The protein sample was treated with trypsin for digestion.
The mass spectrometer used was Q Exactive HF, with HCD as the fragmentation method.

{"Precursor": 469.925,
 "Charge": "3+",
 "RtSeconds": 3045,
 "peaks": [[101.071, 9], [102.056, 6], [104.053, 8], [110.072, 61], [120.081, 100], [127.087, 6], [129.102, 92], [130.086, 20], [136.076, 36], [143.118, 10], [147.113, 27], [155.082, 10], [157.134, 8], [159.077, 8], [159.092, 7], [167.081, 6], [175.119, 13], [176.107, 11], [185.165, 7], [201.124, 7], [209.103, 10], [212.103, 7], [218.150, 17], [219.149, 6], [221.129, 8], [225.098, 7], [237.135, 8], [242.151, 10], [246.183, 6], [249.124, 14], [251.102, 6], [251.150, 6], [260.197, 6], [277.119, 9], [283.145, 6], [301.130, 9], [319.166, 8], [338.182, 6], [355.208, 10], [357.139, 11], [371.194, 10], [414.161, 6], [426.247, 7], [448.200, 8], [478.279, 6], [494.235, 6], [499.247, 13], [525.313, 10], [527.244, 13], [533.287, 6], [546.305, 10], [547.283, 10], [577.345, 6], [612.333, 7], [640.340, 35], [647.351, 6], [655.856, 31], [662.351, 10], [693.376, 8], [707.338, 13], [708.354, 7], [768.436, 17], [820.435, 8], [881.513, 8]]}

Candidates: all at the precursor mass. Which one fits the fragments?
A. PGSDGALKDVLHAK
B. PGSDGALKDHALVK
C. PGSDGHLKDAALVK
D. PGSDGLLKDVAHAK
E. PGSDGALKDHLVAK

Choice D (PGSDGLLKDVAHAK). Matched ions (b and y): 7 for A, 6 for B, 6 for C, 13 for D and 6 for E.

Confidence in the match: 99%
Ion assignments:
147.113,y1
218.150,y2
355.208,y3
426.247,y4
525.313,y5
881.513,y8
655.856,y13++
155.082,b2
357.139,b4
414.161,b5
527.244,b6
640.340,b7
768.436,b8
129.102,y1-H2O
130.086,y1-NH3
201.124,y2-NH3
338.182,y3-NH3
647.351,y13-NH3++
127.087,a2
499.247,a6
612.333,a7
110.072,immonium H